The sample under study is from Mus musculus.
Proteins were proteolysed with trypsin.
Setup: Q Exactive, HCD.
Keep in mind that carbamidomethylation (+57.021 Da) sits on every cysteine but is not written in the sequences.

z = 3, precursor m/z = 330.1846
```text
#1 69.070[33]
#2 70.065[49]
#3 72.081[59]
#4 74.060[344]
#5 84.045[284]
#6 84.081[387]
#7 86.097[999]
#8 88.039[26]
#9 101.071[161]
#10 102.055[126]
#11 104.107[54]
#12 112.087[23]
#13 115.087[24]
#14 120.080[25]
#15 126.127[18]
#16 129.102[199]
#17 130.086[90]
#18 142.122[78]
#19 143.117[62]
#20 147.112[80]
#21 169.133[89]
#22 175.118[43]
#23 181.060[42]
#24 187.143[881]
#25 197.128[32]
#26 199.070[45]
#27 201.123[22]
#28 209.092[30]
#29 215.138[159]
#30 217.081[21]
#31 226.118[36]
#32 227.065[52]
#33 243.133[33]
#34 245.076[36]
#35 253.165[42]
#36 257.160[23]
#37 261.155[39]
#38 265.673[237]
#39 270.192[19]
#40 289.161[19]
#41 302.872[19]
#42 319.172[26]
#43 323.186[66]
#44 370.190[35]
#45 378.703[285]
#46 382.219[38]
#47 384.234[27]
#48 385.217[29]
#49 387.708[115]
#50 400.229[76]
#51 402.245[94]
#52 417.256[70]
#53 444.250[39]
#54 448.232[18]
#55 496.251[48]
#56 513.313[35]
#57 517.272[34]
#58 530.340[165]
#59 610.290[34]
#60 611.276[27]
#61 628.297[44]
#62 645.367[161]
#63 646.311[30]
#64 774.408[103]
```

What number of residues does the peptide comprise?
It contains 8 residues.

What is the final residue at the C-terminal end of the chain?
Lysine (K).

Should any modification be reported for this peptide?
No modifications to list.

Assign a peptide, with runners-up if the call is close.
TIEDLRNK
Probability correct: 99%
Other contenders: none

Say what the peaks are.
147.112 y1; 74.060 y1^2+; 261.155 y2; 417.256 y3; 530.340 y4; 265.673 y4^2+; 645.367 y5; 323.186 y5^2+; 774.408 y6; 387.708 y6^2+; 444.250 y7^2+; 215.138 b2; 129.102 y1-18; 130.086 y1-17; 400.229 y3-17; 513.313 y4-17; 257.160 y4-17^2+; 378.703 y6-18^2+; 197.128 b2-18; 187.143 a2; 217.081 int ED-28; 227.065 int ED-18; 243.133 int IE; 245.076 int ED; 270.192 int LR; 384.234 int LRN; 385.217 int DLR; 84.045 immonium E-18; 84.081 immonium K-17; 86.097 immonium L/I; 88.039 immonium D; 102.055 immonium E; 112.087 immonium R-17

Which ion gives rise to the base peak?
m/z 86.097 = immonium L/I; the immonium ion of leucine or isoleucine.

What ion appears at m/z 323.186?
Ion y5^2+ is the peak at m/z 323.186: the last 5 residues (DLRNK), charge 2+.

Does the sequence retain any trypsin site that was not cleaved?
n = 1; after R6.

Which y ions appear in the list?
y1, y2, y3, y4, y5, y6 and y7.